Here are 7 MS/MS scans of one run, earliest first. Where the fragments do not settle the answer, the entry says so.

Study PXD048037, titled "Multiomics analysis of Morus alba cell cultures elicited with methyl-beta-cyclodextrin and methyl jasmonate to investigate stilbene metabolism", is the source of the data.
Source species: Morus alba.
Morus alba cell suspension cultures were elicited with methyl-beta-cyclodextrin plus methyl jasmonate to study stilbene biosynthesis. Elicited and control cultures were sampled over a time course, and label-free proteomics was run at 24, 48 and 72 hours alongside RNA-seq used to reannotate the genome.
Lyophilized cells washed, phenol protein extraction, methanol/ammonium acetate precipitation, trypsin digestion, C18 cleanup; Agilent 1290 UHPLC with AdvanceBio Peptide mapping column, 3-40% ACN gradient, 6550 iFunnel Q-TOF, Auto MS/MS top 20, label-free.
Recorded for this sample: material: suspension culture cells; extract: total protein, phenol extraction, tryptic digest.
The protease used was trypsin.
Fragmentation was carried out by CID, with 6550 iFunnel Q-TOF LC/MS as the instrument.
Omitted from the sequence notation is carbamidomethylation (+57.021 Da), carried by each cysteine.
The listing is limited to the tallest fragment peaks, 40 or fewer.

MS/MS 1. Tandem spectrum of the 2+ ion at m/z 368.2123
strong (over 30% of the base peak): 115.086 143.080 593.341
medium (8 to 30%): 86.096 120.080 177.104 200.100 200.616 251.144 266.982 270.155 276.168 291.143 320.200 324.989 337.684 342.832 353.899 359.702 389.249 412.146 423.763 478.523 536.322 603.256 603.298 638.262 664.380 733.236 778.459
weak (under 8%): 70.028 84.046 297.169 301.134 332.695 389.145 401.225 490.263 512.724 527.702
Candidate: AAGFLTR (98%)
Precursor mass error: +3.4 ppm
Labelled peaks:
L/I immonium: 86.096
a2: 115.086
F immonium: 120.080
b2: 143.080
b3: 200.100
y2: 276.168
y5^2: 297.169
y6^2: 332.695
p-NH3^2: 359.702
y3: 389.249
y4: 536.322
y5: 593.341
y6: 664.380

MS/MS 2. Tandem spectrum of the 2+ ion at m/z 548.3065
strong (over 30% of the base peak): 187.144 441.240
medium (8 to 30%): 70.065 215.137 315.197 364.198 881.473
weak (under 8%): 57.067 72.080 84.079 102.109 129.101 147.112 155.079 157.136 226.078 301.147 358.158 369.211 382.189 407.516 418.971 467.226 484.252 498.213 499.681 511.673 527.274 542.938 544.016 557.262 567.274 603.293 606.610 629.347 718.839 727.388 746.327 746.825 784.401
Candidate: TLPGPVTDPAK (90%)
Precursor mass error: +1.2 ppm
Labelled peaks:
P immonium: 70.065
V immonium: 72.080
K-NH3 immonium: 84.079
y1-H2O: 129.101
y1: 147.112
int PG: 155.079
a2: 187.144
b2: 215.137
y3: 315.197
y7^2: 364.198
b4: 369.211
y9^2: 441.240
int PGPVTD: 567.274
y7: 727.388
y8: 784.401
y9: 881.473

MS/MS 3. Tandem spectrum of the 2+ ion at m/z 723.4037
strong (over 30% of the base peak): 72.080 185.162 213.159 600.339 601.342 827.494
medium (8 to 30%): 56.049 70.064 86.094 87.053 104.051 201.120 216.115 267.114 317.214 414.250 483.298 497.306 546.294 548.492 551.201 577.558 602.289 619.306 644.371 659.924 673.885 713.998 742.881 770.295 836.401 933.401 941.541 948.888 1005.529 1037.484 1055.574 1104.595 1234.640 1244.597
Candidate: VIEYNPGVSAVGIK (90%)
Precursor mass error: +0.2 ppm
Labelled peaks:
P immonium: 70.064
V immonium: 72.080
L/I immonium: 86.094
a2: 185.162
b2: 213.159
y3: 317.214
y9^2: 414.250
b5: 619.306
y9: 827.494
y10: 941.541
y11: 1104.595

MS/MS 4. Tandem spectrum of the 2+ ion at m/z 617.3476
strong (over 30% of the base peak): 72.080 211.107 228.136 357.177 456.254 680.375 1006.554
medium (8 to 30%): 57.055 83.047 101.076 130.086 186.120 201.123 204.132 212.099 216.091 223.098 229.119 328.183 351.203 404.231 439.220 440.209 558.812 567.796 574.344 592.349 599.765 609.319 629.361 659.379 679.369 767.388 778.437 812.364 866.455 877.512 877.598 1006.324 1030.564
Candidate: VQEVVSQIFGK (99%)
Precursor mass error: +3.4 ppm
Labelled peaks:
V immonium: 72.080
y1-NH3: 130.086
int EV-CO: 201.123
y2: 204.132
b2-NH3: 211.107
b2: 228.136
int EV: 229.119
y3: 351.203
b3: 357.177
b4-NH3: 439.220
b4: 456.254
y10-H2O^2: 558.812
y5: 592.349
y6: 679.369
y7: 778.437
b8-NH3: 866.455
y8: 877.512
y9: 1006.554
b9: 1030.564

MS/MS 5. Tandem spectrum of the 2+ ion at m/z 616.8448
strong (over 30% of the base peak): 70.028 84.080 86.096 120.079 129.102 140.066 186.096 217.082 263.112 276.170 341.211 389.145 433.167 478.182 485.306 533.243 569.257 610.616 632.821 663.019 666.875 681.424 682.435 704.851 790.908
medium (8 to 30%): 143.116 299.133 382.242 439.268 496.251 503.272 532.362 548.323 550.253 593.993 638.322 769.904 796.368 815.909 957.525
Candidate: KFGLLANWQR (60%)
Labelled peaks:
K-NH3 immonium: 84.080
L/I immonium: 86.096
F immonium: 120.079
b2: 276.170
y8: 957.525

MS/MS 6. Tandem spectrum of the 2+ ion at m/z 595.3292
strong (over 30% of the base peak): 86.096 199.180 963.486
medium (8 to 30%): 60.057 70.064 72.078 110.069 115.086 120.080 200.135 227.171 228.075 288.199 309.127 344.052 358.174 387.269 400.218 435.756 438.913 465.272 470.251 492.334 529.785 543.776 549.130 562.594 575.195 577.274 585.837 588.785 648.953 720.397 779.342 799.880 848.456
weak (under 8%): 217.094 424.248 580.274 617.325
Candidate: LLDGAFGEVLR (99%)
Precursor mass error: -5.4 ppm
Labelled peaks:
V immonium: 72.078
L/I immonium: 86.096
F immonium: 120.080
a2: 199.180
b2: 227.171
y2: 288.199
y3: 387.269
b5: 470.251
y10-H2O^2: 529.785
b6: 617.325
y6: 720.397
y8: 848.456
y9: 963.486

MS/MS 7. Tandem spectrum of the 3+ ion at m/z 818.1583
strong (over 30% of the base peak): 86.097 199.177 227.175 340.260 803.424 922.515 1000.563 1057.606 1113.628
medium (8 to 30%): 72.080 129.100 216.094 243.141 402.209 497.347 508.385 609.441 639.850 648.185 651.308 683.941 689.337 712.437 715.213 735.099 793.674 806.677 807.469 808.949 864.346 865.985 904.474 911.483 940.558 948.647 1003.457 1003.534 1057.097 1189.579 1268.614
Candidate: LILLGVINKPLQFVTPMVMLGR (90%)
Precursor mass error: +2.3 ppm
Labelled peaks:
V immonium: 72.080
L/I immonium: 86.097
a2: 199.177
b2: 227.175
b3: 340.260
b6: 609.441
y11^2: 639.850
y6-NH3: 689.337
y7: 803.424
y14^2: 808.949
y15^2: 865.985
y8: 904.474
y16^2: 922.515
y18^2: 1000.563
y9: 1003.534
y19^2: 1057.097
y20^2: 1113.628